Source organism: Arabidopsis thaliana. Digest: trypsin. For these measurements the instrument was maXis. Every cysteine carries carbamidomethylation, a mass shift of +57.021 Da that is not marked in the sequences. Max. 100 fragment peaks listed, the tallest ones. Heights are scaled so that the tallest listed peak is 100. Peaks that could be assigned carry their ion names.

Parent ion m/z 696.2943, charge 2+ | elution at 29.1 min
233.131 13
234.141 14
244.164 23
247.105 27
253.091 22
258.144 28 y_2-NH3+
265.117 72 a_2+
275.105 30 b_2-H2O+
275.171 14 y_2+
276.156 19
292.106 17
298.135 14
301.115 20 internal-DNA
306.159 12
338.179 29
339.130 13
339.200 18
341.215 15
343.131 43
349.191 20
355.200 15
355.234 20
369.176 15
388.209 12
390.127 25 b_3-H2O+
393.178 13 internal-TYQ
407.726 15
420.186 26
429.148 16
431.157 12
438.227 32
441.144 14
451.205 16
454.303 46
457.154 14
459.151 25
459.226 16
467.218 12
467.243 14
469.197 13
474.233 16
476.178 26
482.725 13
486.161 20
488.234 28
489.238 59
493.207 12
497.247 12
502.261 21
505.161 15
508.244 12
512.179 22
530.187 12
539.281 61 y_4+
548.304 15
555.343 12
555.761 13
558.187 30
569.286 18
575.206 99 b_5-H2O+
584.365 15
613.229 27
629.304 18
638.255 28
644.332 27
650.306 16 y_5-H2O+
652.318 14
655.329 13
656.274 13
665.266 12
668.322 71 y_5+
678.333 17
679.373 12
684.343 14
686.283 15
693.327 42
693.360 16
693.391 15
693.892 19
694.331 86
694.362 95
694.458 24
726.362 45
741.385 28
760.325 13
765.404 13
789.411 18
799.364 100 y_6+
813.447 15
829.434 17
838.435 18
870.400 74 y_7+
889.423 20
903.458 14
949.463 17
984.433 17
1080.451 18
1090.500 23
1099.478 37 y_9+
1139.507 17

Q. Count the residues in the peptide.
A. Its length is 11 residues.

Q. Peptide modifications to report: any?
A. No.

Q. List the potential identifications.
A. EYDNAMETYQK [99%]

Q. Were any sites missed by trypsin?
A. It has none.